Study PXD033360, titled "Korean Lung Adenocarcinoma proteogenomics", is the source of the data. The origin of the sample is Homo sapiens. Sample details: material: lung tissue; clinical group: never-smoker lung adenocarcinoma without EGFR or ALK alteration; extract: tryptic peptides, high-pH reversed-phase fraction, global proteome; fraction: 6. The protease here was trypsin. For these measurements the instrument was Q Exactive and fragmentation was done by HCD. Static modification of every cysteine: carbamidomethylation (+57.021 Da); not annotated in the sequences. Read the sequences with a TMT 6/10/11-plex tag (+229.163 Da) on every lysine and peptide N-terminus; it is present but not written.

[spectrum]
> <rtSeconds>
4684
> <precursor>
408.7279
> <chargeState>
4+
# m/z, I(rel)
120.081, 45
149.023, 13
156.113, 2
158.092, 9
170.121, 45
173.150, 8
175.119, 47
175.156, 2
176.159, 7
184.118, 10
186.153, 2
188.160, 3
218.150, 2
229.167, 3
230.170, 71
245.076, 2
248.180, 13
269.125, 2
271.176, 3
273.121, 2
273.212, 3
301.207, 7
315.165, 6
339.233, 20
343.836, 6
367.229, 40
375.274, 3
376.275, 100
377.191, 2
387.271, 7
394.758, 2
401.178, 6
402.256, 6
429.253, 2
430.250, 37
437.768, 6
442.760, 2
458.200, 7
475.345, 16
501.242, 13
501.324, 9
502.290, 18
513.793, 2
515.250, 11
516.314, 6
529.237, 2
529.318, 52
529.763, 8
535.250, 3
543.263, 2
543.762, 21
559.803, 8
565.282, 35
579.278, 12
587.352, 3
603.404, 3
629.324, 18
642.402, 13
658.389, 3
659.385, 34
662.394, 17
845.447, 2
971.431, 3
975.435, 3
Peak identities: 120.081 is imm(F), 184.118 is b1^2+, 230.170 is whole tag, 315.165 is b3^2+, 339.233 is a1, 343.836 is b6^3+, 367.229 is b1, 376.275 is y1, 401.178 is internal-DER, 429.253 is y6-NH3^2+, 437.768 is y6^2+, 458.200 is internal-ERDG, 475.345 is y2, 502.290 is y7^2+, 515.250 is b6^2+, 535.250 is b7-NH3^2+, 543.762 is b7^2+, 559.803 is y8^2+, 579.278 is b8^2+, 603.404 is y4, 629.324 is b3
Candidate: HFDERDGAVK
Confidence: 0.99
Molecular formula: C66[13C]8H116N18[15N]2O21
Intensity explained: 49%
Source protein: Heterogeneous nuclear ribonucleoprotein Q (SYNCRIP, O60506)
Residues: 377-386
Taxon: Homo sapiens
Precursor neutral mass: 1630.882 Da
Termini: one end was not made by the enzyme